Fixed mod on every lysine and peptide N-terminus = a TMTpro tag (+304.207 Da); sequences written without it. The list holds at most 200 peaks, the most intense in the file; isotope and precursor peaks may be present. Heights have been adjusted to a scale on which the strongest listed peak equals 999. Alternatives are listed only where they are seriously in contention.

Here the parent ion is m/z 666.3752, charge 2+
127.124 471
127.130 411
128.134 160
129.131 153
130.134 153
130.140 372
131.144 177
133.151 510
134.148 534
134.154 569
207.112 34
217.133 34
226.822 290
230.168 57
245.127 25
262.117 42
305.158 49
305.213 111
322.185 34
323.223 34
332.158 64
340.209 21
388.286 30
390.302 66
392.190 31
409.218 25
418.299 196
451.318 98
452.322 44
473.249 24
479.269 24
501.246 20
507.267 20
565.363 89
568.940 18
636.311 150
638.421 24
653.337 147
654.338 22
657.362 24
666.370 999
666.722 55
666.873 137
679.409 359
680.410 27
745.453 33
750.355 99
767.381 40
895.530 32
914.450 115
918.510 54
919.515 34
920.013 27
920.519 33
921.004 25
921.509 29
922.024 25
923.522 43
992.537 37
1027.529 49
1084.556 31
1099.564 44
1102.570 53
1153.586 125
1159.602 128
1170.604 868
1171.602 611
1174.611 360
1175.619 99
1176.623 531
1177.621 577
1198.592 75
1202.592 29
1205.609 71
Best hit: LFNPFSFR
Assignment confidence: 0.99
Modifications: only the fixed ones | Calculated mass: 1330.7358 Da | Mass error: -0.0 ppm | Share of listed intensity explained: 57% | Cleavages seen: 5 of 7 | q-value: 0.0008 | Observed mass: 1330.736 Da
Fragment matches: 127.124 = reporter; 127.130 = reporter; 128.134 = reporter; 129.131 = reporter; 130.134 = reporter; 130.140 = reporter; 131.144 = reporter; 133.151 = reporter; 134.148 = reporter; 134.154 = reporter; 305.158 = y(2)-NH3+; 305.213 = whole tag; 322.185 = y(2)+; 332.158 = internal PFS; 390.302 = a(1)+; 392.190 = y(3)-NH3+; 409.218 = y(3)+; 418.299 = b(1)+; 565.363 = b(2)+; 636.311 = y(5)-NH3+; 653.337 = y(5)+; 654.338 = y(5)+ isotope; 657.362 = prec-H2O++; 666.370 = prec++; 666.873 = prec++ isotope; 679.409 = b(3)+; 680.410 = b(3)+ isotope; 750.355 = y(6)-NH3+; 767.381 = y(6)+; 895.530 = a(5)+; 914.450 = y(7)+; 923.522 = b(5)+; 992.537 = b(6)-H2O+

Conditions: The proteins underwent trypsin digestion. Recorded on Orbitrap Fusion Lumos.